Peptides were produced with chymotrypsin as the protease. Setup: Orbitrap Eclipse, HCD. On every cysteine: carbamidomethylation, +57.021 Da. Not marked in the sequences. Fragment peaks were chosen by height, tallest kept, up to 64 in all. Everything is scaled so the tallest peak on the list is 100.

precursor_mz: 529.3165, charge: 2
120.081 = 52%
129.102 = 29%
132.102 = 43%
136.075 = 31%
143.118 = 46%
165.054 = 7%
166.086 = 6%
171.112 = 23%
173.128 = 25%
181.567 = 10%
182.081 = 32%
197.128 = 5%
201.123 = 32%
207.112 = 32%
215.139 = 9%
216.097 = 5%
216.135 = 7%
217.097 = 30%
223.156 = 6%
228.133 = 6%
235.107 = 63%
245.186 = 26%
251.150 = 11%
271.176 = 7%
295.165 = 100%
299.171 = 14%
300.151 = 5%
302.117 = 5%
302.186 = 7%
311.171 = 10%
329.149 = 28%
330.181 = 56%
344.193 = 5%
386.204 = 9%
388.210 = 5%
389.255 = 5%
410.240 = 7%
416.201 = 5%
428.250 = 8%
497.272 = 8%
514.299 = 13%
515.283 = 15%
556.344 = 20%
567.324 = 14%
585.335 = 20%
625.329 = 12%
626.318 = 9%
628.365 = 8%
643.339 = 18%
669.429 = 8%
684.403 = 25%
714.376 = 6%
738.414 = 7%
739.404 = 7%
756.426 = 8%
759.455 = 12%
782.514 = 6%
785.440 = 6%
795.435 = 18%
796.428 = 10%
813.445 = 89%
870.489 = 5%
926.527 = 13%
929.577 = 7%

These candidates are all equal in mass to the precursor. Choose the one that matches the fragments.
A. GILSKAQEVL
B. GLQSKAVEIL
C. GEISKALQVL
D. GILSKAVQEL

Pick B, GLQSKAVEIL.

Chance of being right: 99%
Fragment ions:
132.102 y1
143.118 a2
171.112 b2
245.186 y2
271.176 a3
299.171 b3
344.193 internal QSK
386.204 b4
428.250 internal KAVE
497.272 b5-NH3
514.299 b5
567.324 b6-H2O
585.335 b6
684.403 b7
759.455 y7
795.435 b8-H2O
813.445 b8
870.489 y8-NH3
926.527 b9